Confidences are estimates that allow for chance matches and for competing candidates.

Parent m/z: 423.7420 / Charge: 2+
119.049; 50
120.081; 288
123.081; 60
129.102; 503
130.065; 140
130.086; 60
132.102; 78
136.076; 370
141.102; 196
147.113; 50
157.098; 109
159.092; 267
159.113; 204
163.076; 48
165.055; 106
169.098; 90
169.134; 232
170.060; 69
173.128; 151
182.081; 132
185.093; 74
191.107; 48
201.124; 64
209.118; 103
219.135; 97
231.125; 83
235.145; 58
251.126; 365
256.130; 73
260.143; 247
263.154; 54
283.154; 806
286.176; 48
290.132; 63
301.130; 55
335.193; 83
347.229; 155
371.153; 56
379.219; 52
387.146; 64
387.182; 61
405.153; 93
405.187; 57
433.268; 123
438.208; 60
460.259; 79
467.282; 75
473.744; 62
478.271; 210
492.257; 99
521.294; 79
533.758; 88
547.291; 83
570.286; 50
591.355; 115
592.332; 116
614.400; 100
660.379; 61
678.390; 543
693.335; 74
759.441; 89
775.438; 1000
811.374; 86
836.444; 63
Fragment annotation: 132.102 y1, 141.102 a2, 169.098 b2, 201.124 y2-H2O, 219.135 y2, 231.125 y4-NH3 2+, 256.130 b3, 347.229 y3, 379.219 y7-H2O 2+, 460.259 y4-H2O, 478.271 y4, 591.355 y5, 660.379 y6-H2O, 678.390 y6, 775.438 y7
Best hit: APSIMKSL, 99%
Theoretical neutral mass: 845.4681 Da | Error: +1.6 ppm | Cleavages seen: 7 of 7 | Organism: Homo sapiens | Order not shown by the fragments: none
Looks chimeric with: RTFSWASVTSK [z=3] - 147.113 y1, 335.193 y3, 492.257 b4, 521.294 y5, 592.332 y6

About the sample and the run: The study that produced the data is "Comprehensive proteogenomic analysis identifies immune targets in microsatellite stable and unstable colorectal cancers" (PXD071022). The sample was taken from Homo sapiens. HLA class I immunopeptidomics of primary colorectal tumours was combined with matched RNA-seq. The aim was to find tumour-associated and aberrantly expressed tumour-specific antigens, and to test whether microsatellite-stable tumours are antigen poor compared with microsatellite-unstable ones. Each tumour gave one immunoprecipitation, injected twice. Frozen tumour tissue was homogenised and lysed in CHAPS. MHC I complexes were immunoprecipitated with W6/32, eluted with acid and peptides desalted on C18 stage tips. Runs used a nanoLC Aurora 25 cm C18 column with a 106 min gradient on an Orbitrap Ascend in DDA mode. Recorded for this sample: material: primary tumor tissue (colon); clinical group: colorectal adenocarcinoma; extract: HLA class I peptides (W6/32 immunoprecipitation). The peptides were analyzed without enzymatic digestion. MS/MS acquired on Orbitrap Ascend.